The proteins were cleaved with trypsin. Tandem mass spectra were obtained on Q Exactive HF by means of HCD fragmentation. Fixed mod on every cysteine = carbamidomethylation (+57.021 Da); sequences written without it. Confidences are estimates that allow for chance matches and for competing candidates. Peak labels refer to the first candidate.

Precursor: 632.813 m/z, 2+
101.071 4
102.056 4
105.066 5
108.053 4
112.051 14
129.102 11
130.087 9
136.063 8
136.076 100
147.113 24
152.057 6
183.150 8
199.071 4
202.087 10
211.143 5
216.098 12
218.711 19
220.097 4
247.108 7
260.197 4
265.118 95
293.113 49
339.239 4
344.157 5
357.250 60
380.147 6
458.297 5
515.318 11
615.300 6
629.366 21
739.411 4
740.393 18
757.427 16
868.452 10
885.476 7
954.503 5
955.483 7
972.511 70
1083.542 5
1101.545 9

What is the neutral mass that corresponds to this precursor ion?
1263.611 Da [(m/z − 1.00728) × 2].

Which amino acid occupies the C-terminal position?
Lysine, K.

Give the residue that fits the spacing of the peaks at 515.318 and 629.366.
Delta = 114.048; match: asparagine (N) (residue mass 114.043).

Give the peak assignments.
147.113: y1 +K, 260.197: y2 +L, 357.250: y3 +P, 458.297: y4 +T, 515.318: y5 +G, 629.366: y6 +N, 757.427: y7 +Q, 885.476: y8 +Q, 972.511: y9 +S, 1101.545: y10 +E, 293.113: b2 +YE, 380.147: b3 +S, 129.102: y1-18, 130.087: y1-17, 339.239: y3-18, 739.411: y7-18, 740.393: y7-17, 868.452: y8-17, 954.503: y9-18, 955.483: y9-17, 1083.542: y10-18, 265.118: a2, 183.150: int. PL-28, 211.143: int. PL, 216.098: int. SQ, 344.157: int. SQQ, 101.071: Q immonium, 102.056: E immonium, 136.076: Y immonium

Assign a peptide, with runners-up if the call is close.
YESQQNGTPLK
Assignment confidence: confident, 99%
Other contenders: nothing close

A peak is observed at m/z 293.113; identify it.
m/z 293.113 is labelled b2, which refers to the first 2 residues (YE), charge 1+.

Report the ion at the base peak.
m/z 136.076 is labelled Y immonium, which refers to the immonium ion of tyrosine.

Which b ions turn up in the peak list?
b2 and b3.